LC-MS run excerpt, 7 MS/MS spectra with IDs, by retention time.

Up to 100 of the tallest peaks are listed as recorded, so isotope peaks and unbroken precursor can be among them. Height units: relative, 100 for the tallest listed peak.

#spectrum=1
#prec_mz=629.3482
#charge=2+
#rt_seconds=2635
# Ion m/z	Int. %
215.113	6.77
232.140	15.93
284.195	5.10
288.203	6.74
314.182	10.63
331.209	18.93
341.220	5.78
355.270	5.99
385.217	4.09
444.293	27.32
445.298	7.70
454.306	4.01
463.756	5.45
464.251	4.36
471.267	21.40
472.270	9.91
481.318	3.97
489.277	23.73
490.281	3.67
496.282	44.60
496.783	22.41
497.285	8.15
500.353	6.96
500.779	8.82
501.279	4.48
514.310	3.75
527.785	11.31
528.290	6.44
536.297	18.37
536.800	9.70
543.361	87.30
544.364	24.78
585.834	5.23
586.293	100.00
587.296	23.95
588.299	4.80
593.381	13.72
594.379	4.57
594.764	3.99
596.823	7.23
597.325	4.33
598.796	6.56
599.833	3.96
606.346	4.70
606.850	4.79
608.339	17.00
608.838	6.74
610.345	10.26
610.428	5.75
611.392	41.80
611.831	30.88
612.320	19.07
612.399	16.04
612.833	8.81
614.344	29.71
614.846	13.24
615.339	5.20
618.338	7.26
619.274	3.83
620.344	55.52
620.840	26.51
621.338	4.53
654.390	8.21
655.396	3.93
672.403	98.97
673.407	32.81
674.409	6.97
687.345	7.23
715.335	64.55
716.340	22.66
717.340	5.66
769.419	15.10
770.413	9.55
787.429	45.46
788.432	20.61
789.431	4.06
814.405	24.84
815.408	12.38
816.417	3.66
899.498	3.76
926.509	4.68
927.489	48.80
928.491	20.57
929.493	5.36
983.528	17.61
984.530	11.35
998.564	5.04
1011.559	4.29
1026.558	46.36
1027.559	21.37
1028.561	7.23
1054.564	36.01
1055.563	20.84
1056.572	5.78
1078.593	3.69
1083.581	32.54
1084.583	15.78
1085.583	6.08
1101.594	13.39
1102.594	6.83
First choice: SVAGRDEVLVGR [99%]
Mass error: -1.5 ppm | Intensity explained: 73% | Observed mass: 1256.682 Da
Peak labels: b6 586.29; y6 672.40; y5 543.36; b7 715.34; precursor-H2O(2+) 620.34; b9 927.49; b10 1026.56; y7 787.43; y10-NH3 1054.56; y6 iso1 673.41; b11 1083.58; y4 444.29; precursor-H2O(2+) iso1 620.84; b8 814.41; y5 iso1 544.36; b6 iso1 587.30; b7 iso1 716.34; b5 471.27; b10 iso1 1027.56; y10-NH3 iso1 1055.56; y7 iso1 788.43; b9 iso1 928.49; y3 331.21; y10(2+) 536.30; y9-NH3 983.53; y2 232.14; b11 iso1 1084.58; y7-H2O 769.42; b8 iso1 815.41; y9-NH3 iso1 984.53; y10-NH3(2+) 527.79; y3-NH3 314.18; b5 iso1 472.27; y10(2+) iso1 536.80; y9(2+) 500.78; y6-H2O 654.39; y4 iso1 445.30; a7 687.35; b10 iso2 1028.56; y6 iso2 674.41; y2-NH3 215.11; y10-NH3(2+) iso1 528.29; b11 iso2 1085.58; y10-NH3 iso2 1056.57; b7 iso2 717.34; y8-NH3(2+) 463.76; b9 iso2 929.49; y11(2+) 585.83; a10 998.56; b6 iso2 588.30; y8-NH3 926.51; precursor-H2O(2+) iso2 621.34; y9(2+) iso1 501.28; b9(2+) 464.25; y7-H2O(2+) 385.22; y7 iso2 789.43; y6-H2O iso1 655.40; a9 899.50; b8 iso2 816.42

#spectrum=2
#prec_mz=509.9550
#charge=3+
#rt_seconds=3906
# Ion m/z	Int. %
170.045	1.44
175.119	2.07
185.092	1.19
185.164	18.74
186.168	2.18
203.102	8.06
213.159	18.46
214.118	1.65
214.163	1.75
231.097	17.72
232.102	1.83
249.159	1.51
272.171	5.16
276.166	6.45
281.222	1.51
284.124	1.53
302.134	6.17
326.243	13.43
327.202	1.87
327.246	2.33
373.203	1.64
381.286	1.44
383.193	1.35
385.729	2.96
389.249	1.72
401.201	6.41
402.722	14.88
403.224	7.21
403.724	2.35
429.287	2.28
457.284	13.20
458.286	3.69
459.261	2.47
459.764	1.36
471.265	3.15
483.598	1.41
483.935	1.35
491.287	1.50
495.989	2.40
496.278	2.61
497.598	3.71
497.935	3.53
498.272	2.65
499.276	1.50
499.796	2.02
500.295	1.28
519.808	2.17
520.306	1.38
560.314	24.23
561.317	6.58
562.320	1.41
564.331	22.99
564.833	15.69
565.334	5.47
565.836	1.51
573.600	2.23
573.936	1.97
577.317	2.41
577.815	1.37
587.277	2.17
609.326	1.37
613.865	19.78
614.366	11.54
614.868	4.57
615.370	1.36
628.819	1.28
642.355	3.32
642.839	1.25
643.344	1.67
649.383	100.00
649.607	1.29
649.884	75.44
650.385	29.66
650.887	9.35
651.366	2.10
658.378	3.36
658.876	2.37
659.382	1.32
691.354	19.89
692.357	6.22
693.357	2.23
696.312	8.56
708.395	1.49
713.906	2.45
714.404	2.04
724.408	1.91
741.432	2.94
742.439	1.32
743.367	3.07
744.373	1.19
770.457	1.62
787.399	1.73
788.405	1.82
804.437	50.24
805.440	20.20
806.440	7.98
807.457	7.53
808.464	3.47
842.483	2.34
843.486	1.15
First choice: TEAVLPFKEQIPR [99%]
Mass error: -1.6 ppm | Intensity explained: 57% | Observed mass: 1526.843 Da
Peak labels: y11(2+) 649.38; y11(2+) iso1 649.88; y11(2+) iso2 650.39; y9(2+) 564.33; y10(2+) 613.87; internal VL-CO 185.16; internal VL 213.16; b2 231.10; y9(2+) iso1 564.83; y10(2+) iso1 614.37; y11(2+) iso3 650.89; a2 203.10; b4 401.20; b3 302.13; y9(2+) iso2 565.33; y2 272.17; y10(2+) iso2 614.87; y5 642.36; y6(2+) 385.73; b5-H2O 496.28; y7(2+) 459.26; y12(2+) 713.91; internal VL-CO iso1 186.17; y1 175.12; y12(2+) iso1 714.40; b2 iso1 232.10; internal VL iso1 214.16; y6 770.46; b3-H2O 284.12; y9(2+) iso3 565.84; y10(2+) iso3 615.37; y7(2+) iso1 459.76; b4-H2O 383.19

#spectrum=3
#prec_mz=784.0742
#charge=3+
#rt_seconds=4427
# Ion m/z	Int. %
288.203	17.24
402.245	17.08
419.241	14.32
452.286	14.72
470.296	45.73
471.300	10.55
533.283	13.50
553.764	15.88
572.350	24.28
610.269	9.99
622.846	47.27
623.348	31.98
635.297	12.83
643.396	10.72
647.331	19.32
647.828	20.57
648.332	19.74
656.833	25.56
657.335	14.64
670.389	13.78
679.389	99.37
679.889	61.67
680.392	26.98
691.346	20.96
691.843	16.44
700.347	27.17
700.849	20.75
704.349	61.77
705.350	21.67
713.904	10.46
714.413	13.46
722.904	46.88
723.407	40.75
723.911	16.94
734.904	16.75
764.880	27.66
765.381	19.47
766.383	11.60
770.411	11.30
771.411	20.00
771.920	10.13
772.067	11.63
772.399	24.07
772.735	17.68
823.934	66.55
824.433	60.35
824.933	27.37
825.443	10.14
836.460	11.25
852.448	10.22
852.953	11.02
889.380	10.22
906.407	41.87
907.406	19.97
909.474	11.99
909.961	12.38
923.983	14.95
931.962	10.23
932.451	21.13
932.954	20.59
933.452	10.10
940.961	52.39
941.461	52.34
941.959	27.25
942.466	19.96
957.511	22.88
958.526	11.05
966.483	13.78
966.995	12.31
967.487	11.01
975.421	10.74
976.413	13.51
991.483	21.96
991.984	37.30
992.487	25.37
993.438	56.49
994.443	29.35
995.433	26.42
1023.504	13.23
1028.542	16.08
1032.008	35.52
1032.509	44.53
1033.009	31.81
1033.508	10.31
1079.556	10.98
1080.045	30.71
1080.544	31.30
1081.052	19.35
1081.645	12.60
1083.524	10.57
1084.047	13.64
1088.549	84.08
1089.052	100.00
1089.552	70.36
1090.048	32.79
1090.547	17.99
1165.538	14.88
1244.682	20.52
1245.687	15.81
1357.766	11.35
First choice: ALALTPDGKTLYISDSGNNMIR [99%]
Mass error: +0.4 ppm | Intensity explained: 76% | Observed mass: 2349.201 Da
Peak labels: b21(2+) iso1 1089.05; b13(2+) 679.39; b21(2+) 1088.55; b21(2+) iso2 1089.55; b16(2+) 823.93; y6 704.35; b13(2+) iso1 679.89; b16(2+) iso1 824.43; y9 993.44; y17(2+) 940.96; y17(2+) iso1 941.46; b12(2+) 622.85; b14(2+) 722.90; b5 470.30; b20(2+) iso1 1032.51; y8 906.41; b14(2+) iso1 723.41; y18(2+) iso1 991.98; b20(2+) 1032.01; b21(2+) iso3 1090.05; b12(2+) iso1 623.35; b20(2+) iso2 1033.01; b21-NH3(2+) iso1 1080.54; b21-NH3(2+) 1080.05; y9 iso1 994.44; b16(2+) iso2 824.93; y17(2+) iso2 941.96; b13(2+) iso2 680.39; y18(2+) iso2 992.49; y18(2+) 991.48; y6 iso1 705.35; y17-NH3(2+) 932.45; y17-NH3(2+) iso1 932.95; b12 1244.68; b15-H2O(2+) 771.41; y8 iso1 907.41; y17(2+) iso3 942.47; b21-NH3(2+) iso2 1081.05; y5 647.33; y2 288.20; b14(2+) iso2 723.91; y10(2+) 553.76; b12 iso1 1245.69; b5-H2O 452.29; y3 419.24; b13-H2O(2+) 670.39; b19(2+) 966.48; y9-NH3 976.41; y4 533.28; b20-NH3(2+) 1023.50; y11(2+) 635.30; b18(2+) 909.47; b13 1357.77; b17(2+) iso1 852.95; b21-H2O(2+) 1079.56; y9-H2O 975.42; b5 iso1 471.30; b14-H2O(2+) 713.90; b20(2+) iso3 1033.51; y17-H2O(2+) 931.96; b17(2+) 852.45; y8-NH3 889.38; y17-NH3(2+) iso2 933.45

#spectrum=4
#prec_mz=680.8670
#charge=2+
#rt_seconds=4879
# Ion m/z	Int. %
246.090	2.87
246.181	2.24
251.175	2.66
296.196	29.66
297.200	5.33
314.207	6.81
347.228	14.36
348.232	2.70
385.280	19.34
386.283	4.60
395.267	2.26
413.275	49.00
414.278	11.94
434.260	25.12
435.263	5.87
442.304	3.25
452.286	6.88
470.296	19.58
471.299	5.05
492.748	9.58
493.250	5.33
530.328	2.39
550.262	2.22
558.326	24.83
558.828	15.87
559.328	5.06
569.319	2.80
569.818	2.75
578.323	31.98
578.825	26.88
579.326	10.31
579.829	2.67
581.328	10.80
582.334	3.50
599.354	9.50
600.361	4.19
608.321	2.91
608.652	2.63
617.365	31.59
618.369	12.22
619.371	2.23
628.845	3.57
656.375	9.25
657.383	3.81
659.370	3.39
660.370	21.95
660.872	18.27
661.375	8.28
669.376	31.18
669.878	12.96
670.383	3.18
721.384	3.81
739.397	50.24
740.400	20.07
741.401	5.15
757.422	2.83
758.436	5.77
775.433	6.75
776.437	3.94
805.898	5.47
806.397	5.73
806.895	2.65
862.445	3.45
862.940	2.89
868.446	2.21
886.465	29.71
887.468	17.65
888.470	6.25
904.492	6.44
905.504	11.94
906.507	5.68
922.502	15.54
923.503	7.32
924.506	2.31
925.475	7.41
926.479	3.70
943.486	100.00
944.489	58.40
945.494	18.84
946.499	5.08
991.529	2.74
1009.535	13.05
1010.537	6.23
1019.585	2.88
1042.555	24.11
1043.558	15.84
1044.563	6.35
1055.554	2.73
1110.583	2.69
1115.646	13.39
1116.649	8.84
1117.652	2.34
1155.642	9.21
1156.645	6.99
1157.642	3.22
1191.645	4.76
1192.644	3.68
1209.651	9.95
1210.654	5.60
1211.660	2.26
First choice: MNPIFVEAVVGGK [90%]
Mass error: -1.9 ppm | Intensity explained: 9% | Observed mass: 1359.719 Da
Peak labels: y11(2+) 558.33; y11(2+) iso1 558.83; y11 1115.65; y9 905.50; y11 iso1 1116.65; y8 758.44; y9 iso1 906.51; y11(2+) iso2 559.33; y7 659.37; b2 246.09; y6 530.33; y11 iso2 1117.65

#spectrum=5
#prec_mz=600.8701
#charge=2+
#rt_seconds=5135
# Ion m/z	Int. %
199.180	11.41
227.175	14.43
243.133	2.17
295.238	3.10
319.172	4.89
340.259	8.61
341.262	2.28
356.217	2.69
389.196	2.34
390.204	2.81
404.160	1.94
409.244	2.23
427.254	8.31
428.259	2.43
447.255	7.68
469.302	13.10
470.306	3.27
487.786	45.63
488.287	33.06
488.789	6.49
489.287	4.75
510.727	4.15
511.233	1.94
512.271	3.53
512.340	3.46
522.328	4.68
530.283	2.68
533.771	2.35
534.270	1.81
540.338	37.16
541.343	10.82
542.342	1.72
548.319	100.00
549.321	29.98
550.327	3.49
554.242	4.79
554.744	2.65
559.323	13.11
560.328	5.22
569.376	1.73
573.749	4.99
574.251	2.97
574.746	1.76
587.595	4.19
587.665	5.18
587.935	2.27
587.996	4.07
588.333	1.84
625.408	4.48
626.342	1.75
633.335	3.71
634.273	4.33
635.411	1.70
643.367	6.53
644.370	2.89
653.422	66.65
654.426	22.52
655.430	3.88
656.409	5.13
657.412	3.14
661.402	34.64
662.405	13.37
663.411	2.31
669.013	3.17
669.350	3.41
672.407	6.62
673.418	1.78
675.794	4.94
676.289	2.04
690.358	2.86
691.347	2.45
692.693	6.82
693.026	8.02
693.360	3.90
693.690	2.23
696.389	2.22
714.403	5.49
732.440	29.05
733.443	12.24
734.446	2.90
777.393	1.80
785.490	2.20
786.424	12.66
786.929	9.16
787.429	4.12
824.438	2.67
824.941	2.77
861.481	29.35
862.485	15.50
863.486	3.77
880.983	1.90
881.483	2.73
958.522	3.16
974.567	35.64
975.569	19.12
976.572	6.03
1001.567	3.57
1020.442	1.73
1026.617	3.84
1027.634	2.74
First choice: ILIEALPYIR [99%]
Mass error: -1.8 ppm | Intensity explained: 73% | Observed mass: 1199.726 Da
Peak labels: y4 548.32; b6 653.42; y8(2+) 487.79; b5 540.34; y8 974.57; y5 661.40; y8(2+) iso1 488.29; y4 iso1 549.32; y7 861.48; y6 732.44; b6 iso1 654.43; y8 iso1 975.57; y7 iso1 862.49; b2 227.18; y5 iso1 662.41; b4 469.30; y6 iso1 733.44; a2 199.18; b5 iso1 541.34; b3 340.26; internal LIEA 427.25; y8(2+) iso2 488.79; y8 iso2 976.57; y8(2+) iso3 489.29; b5-H2O 522.33; b6 iso2 655.43; b9 1026.62; y7 iso2 863.49; y4 iso2 550.33; a5 512.34; b4 iso1 470.31; y6 iso2 734.45; internal LIE 356.22; internal LIEA iso1 428.26; y5 iso2 663.41; b3 iso1 341.26; internal IE 243.13; b5 iso2 542.34; b6-H2O 635.41

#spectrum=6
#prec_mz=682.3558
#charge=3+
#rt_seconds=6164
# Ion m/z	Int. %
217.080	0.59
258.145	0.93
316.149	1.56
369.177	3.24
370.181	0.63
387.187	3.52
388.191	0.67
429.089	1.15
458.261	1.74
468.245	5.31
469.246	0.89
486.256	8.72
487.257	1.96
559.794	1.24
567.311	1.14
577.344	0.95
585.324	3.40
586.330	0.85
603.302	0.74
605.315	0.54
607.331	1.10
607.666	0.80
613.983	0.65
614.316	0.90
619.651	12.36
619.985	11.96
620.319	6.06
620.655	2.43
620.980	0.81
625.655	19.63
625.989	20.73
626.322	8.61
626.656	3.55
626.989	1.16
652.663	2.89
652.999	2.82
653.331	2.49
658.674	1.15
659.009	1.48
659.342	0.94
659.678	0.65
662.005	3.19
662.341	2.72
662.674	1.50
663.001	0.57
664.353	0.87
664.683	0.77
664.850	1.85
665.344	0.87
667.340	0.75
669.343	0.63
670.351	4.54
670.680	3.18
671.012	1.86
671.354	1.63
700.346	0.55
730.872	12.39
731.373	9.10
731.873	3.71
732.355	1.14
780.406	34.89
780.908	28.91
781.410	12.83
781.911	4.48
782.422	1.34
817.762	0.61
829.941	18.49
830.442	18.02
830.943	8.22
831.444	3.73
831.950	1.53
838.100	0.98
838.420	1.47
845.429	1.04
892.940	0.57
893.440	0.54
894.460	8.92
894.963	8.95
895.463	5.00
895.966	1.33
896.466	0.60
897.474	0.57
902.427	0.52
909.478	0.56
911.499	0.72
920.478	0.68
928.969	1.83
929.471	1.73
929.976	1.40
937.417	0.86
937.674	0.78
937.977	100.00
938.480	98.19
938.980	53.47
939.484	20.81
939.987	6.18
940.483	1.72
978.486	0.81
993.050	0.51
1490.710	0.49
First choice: AVSEVVDQVFSTITDHVAK [90%]
Mass error: -1.0 ppm | Intensity explained: 86% | Observed mass: 2044.046 Da
Peak labels: y17(2+) 937.98; y17(2+) iso1 938.48; y17(2+) iso2 938.98; y14(2+) 780.41; y14(2+) iso1 780.91; y17(2+) iso3 939.48; y17(3+) iso1 625.99; y17(3+) 625.66; y15(2+) 829.94; y15(2+) iso1 830.44; y14(2+) iso2 781.41; y13(2+) 730.87; y13(2+) iso1 731.37; y16(2+) iso1 894.96; y16(2+) 894.46; b5 486.26; y17(3+) iso2 626.32; y15(2+) iso2 830.94; b5-H2O 468.25; y16(2+) iso2 895.46; y6 670.35; y14(2+) iso3 781.91; y15(2+) iso3 831.44; y13(2+) iso2 731.87; y17(3+) iso3 626.66; b4 387.19; b6 585.32; b4-H2O 369.18; b5 iso1 487.26; y12-NH3(2+) 664.85; y17-H2O(2+) 928.97; a5 458.26; y17-H2O(2+) iso1 929.47; y6 iso1 671.35; internal VSE 316.15; y18(3+) iso1 659.01; y17-H2O(2+) iso2 929.98; y16(2+) iso3 895.97; y10(2+) 559.79; y18(3+) 658.67; b6-H2O 567.31; y18(3+) iso2 659.34; b3 258.15; b5-H2O iso1 469.25; y12-H2O(2+) 664.35; b6 iso1 586.33; b4 iso1 388.19; y18(3+) iso3 659.68; b4-H2O iso1 370.18; internal SE 217.08; b7 700.35

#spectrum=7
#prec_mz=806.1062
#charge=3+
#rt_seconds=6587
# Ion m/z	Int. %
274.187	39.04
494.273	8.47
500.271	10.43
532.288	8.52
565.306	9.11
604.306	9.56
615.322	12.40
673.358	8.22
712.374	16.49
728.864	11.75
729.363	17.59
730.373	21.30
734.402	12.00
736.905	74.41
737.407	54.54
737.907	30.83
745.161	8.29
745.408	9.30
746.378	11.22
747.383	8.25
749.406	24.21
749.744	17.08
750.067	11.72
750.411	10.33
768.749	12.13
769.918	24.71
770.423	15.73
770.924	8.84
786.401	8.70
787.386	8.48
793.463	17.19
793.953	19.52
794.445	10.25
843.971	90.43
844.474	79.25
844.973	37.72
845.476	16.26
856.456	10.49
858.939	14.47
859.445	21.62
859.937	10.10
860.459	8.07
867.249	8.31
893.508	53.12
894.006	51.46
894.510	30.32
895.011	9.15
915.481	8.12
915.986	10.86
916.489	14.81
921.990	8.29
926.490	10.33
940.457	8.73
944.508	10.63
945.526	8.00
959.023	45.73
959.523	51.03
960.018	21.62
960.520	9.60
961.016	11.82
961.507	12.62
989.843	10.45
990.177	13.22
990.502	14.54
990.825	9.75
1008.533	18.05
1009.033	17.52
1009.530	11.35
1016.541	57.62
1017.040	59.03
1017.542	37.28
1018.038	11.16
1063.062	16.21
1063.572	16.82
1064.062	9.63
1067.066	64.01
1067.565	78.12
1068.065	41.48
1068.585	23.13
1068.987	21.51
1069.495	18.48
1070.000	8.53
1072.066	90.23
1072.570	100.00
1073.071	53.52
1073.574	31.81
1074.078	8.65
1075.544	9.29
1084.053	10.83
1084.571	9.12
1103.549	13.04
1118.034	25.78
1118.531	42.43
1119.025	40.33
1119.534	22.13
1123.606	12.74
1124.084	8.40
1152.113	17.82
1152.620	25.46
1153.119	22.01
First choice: IGLTDMVTLGEVVSDAIKGKDVR [99%]
Mass error: -3.1 ppm | Intensity explained: 66% | Observed mass: 2415.297 Da
Peak labels: b21(2+) iso1 1072.57; y16(2+) 843.97; b21(2+) 1072.07; y16(2+) iso1 844.47; y20(2+) iso1 1067.57; y14(2+) 736.91; y20(2+) 1067.07; y19(2+) iso1 1017.04; y19(2+) 1016.54; y14(2+) iso1 737.41; b21(2+) iso2 1073.07; y17(2+) 893.51; y17(2+) iso1 894.01; y18(2+) iso1 959.52; y18(2+) 959.02; y20(2+) iso2 1068.07; y2 274.19; y16(2+) iso2 844.97; y19(2+) iso2 1017.54; b21(2+) iso3 1073.57; y14(2+) iso2 737.91; y17(2+) iso2 894.51; y22(2+) iso1 1152.62; y21(3+) 749.41; y22(2+) iso2 1153.12; y18(2+) iso2 960.02; b7 730.37; y22(2+) 1152.11; y21(3+) iso1 749.74; b21-H2O(2+) iso1 1063.57; b7-H2O 712.37; y16(2+) iso3 845.48; b21-H2O(2+) 1063.06; y21(2+) 1123.61; y19(2+) iso3 1018.04; b9 944.51; b5 500.27; b9-H2O 926.49; y18(2+) iso3 960.52; y17(2+) iso3 895.01; b18(2+) 921.99

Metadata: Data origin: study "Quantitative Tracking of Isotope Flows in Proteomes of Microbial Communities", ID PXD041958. Experimental condition: organism: acid mine drainage microbial community; material: biofilm; time: time point 0; setting: laboratory bioreactor, 40 °C, aerobic. For digestion, trypsin was used. Instrument: LTQ Orbitrap Velos (fragmentation by CID).